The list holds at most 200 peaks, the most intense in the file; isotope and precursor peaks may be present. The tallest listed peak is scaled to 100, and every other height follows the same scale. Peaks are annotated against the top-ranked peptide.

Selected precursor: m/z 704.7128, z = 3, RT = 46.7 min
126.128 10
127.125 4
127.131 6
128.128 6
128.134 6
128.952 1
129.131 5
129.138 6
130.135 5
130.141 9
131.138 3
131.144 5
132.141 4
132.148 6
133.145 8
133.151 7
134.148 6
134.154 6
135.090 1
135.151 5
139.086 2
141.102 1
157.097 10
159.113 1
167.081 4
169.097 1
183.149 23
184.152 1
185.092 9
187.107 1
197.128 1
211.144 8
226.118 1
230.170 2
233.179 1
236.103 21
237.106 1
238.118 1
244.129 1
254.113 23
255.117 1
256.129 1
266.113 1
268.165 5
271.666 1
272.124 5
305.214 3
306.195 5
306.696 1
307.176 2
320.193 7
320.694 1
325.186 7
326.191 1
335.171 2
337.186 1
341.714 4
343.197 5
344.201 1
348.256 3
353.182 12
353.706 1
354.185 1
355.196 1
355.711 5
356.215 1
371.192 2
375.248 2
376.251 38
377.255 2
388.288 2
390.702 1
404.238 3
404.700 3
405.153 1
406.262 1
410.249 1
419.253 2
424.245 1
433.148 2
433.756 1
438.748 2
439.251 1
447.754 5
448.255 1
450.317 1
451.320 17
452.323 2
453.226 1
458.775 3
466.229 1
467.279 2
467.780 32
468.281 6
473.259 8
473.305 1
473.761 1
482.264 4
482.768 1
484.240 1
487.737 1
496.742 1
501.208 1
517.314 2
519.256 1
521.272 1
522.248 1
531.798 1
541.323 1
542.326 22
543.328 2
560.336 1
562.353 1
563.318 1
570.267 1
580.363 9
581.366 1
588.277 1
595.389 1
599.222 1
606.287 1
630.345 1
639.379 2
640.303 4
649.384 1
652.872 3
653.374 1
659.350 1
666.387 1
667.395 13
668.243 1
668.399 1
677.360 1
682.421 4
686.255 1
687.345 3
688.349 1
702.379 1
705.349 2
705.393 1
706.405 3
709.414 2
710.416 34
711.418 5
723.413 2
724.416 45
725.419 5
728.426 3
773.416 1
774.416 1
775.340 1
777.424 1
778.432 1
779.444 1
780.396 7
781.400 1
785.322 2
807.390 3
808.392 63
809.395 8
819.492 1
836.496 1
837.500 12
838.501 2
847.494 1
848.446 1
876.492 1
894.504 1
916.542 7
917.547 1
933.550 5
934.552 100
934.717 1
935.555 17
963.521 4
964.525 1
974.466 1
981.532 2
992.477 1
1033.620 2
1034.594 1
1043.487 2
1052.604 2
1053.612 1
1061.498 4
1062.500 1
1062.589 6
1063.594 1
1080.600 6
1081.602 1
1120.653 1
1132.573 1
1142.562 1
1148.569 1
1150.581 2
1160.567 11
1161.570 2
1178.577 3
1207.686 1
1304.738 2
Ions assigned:
126.128 → tag reporter
127.125 → tag reporter
127.131 → tag reporter
128.128 → tag reporter
128.134 → tag reporter
129.131 → tag reporter
129.138 → tag reporter
130.135 → tag reporter
130.141 → tag reporter
131.138 → tag reporter
131.144 → tag reporter
132.141 → tag reporter
132.148 → tag reporter
133.145 → tag reporter
133.151 → tag reporter
134.148 → tag reporter
134.154 → tag reporter
135.151 → tag reporter
141.102 → internal PA-CO
157.097 → internal PS-CO
159.113 → internal SV-CO
167.081 → internal PS-H2O
169.097 → internal PA
183.149 → internal PL-CO
184.152 → internal PL-CO+i
185.092 → internal PS
187.107 → internal SV
197.128 → internal VP
211.144 → internal PL
238.118 → internal APS-H2O
254.113 → internal PSS-H2O
255.117 → internal PSS-H2O+i
256.129 → internal APS
268.165 → internal PLG
272.124 → internal PSS
305.214 → intact tag
348.256 → a1
353.182 → internal PAPS
353.706 → y4-H2O²⁺
354.185 → internal PAPS+i
355.196 → internal PLGS
371.192 → internal PSSV
376.251 → b1
377.255 → b1+i
410.249 → y5-H2O²⁺
419.253 → y5²⁺
433.148 → internal PS[Phospho]PA
451.320 → y1
452.323 → y1+i
458.775 → y6-H2O²⁺
467.780 → y6²⁺
468.281 → y6²⁺+i
473.305 → b2
484.240 → internal PLGSE
517.314 → y7²⁺
542.326 → b3-H3PO4
543.328 → b3-H3PO4+i
562.353 → y2-H2O
580.363 → y2
581.366 → y2+i
639.379 → b4-H3PO4
640.303 → b3
649.384 → y3-H2O
652.872 → y10²⁺
653.374 → y10²⁺+i
667.395 → y3
668.399 → y3+i
706.405 → y4-H2O
710.416 → b5-H3PO4
711.418 → b5-H3PO4+i
724.416 → y4
725.419 → y4+i
780.396 → a5
781.400 → a5+i
808.392 → b5
809.395 → b5+i
819.492 → y5-H2O
837.500 → y5
838.501 → y5+i
894.504 → b7-H3PO4
916.542 → y6-H2O
917.547 → y6-H2O+i
934.552 → y6
935.555 → y6+i
974.466 → b7-H2O
981.532 → b8-H3PO4
992.477 → b7
1033.620 → y7
1061.498 → b8-H2O
1062.500 → b8-H2O+i
1080.600 → b9-H3PO4
1081.602 → b9-H3PO4+i
1120.653 → y8
1150.581 → a9
1160.567 → b9-H2O
1161.570 → b9-H2O+i
1178.577 → b9
1207.686 → y9
1304.738 → y10
Interpretation: [TMTpro]-APS[Phospho]PAPSSVPLGSEK[TMTpro]
How sure: 99%
Modifications: a TMTpro tag on the N-terminus, phosphorylation on S3 and a TMTpro tag on K15
Molecular formula: C78[13C]14H153N18[15N]4O31P
Monoisotopic mass: 2111.1161 Da
Cleavages seen: 13 of 14
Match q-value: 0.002
Protein's organism: Homo sapiens
Precursor neutral mass: 2111.117 Da

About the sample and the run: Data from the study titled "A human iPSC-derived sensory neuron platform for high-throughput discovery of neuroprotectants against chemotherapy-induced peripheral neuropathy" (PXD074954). The sample was taken from Homo sapiens. Experimental condition: run type: fraction series; extract: Fe-NTA phosphopeptide enrichment; fraction: 8. The digestion used trypsin. Note that the data were acquired on Orbitrap Ascend with HCD fragmentation.